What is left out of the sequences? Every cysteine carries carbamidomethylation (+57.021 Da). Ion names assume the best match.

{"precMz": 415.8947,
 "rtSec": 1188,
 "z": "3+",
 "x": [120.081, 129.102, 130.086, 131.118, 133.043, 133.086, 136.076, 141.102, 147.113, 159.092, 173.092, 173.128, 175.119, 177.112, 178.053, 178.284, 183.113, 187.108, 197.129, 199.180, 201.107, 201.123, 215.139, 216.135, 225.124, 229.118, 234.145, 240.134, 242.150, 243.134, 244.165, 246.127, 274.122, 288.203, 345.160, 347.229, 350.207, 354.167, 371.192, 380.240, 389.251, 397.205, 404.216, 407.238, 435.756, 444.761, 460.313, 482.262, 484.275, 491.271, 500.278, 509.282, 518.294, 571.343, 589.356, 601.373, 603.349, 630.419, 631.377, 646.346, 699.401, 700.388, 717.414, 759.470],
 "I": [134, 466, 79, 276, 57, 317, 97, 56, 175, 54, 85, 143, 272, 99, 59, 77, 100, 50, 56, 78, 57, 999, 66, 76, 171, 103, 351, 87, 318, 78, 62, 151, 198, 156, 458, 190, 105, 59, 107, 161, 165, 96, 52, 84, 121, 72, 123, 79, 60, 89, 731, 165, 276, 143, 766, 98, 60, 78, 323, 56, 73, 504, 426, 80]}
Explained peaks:
175.119 → y1
201.123 → a2
229.118 → b2
288.203 → y2
380.240 → y6++
389.251 → y3
435.756 → y7-H2O++
444.761 → y7++
500.278 → y4-H2O
509.282 → y8++
518.294 → y4
631.377 → y5
759.470 → y6
Best hit: DLEEKLETLR 99%
Formula: C53H92N14O20
Calculated monoisotopic mass: 1244.6612 Da
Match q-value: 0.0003
Protein's organism: Mus musculus
Stretches of unproven order: D1-L2

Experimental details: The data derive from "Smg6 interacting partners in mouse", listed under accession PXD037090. The sample analysed here came from Mus musculus. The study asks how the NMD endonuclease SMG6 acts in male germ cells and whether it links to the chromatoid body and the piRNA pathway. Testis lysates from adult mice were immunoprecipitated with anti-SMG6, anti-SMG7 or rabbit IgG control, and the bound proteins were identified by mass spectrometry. Sample conditions: material: chromatoid body from testis; genotype: Smg6 germ-cell conditional knockout (Ngn3-Cre); extract: DDX4 immunoprecipitation (chromatoid body isolation). Cleaved with trypsin. Setup: LTQ Orbitrap Elite, HCD.